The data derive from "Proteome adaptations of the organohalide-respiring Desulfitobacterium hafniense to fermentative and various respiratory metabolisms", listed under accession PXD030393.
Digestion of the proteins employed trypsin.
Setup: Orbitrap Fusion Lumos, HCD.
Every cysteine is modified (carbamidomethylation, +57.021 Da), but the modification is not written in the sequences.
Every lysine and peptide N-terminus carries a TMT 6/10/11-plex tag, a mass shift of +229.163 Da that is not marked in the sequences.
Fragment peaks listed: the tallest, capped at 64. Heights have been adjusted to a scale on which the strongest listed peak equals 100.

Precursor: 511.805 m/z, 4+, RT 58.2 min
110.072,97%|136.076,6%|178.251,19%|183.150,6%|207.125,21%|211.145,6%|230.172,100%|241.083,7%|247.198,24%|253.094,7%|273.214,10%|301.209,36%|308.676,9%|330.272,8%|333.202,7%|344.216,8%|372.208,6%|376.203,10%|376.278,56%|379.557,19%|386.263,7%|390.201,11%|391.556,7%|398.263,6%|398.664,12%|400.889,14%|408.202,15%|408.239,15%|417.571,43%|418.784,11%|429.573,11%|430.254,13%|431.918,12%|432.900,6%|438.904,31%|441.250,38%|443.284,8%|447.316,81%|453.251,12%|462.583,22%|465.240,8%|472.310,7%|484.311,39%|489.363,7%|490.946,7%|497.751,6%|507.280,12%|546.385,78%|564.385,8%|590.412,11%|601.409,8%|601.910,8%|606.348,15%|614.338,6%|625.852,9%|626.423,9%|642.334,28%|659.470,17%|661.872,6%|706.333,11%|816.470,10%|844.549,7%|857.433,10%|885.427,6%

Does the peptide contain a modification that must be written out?
Yes; oxidation on M3.

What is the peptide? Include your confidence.
AEM(+15.99)EHKNAIVAK [almost certain, 99%]

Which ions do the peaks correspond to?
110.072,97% [imm. H]|136.076,6% [unknown]|178.251,19% [unknown]|183.150,6% [unknown]|207.125,21% [unknown]|211.145,6% [unknown]|230.172,100% [tag ion]|241.083,7% [unknown]|247.198,24% [unknown]|253.094,7% [unknown]|273.214,10% [a1]|301.209,36% [b1]|308.676,9% [unknown]|330.272,8% [unknown]|333.202,7% [unknown]|344.216,8% [unknown]|372.208,6% [unknown]|376.203,10% [unknown]|376.278,56% [y1]|379.557,19% [unknown]|386.263,7% [unknown]|390.201,11% [unknown]|391.556,7% [unknown]|398.263,6% [unknown]|398.664,12% [unknown]|400.889,14% [b6(3+)]|408.202,15% [unknown]|408.239,15% [unknown]|417.571,43% [unknown]|418.784,11% [unknown]|429.573,11% [unknown]|430.254,13% [b2]|431.918,12% [unknown]|432.900,6% [unknown]|438.904,31% [b7(3+)]|441.250,38% [unknown]|443.284,8% [unknown]|447.316,81% [y2]|453.251,12% [unknown]|462.583,22% [b8(3+)]|465.240,8% [unknown]|472.310,7% [internal-KN]|484.311,39% [unknown]|489.363,7% [unknown]|490.946,7% [unknown]|497.751,6% [unknown]|507.280,12% [unknown]|546.385,78% [y3]|564.385,8% [unknown]|590.412,11% [unknown]|601.409,8% [y7(2+)]|601.910,8% [y7(2+) isotope]|606.348,15% [unknown]|614.338,6% [unknown]|625.852,9% [unknown]|626.423,9% [unknown]|642.334,28% [b4-CH4SO]|659.470,17% [y4]|661.872,6% [unknown]|706.333,11% [b4]|816.470,10% [unknown]|844.549,7% [y6]|857.433,10% [unknown]|885.427,6% [unknown]

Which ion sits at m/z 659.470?
Identity of m/z 659.470: y4 - the last 4 residues (IVAK), charge 1+.

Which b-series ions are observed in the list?
b1, b2, b4, b6, b7 and b8.

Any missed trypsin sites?
1, namely after K6.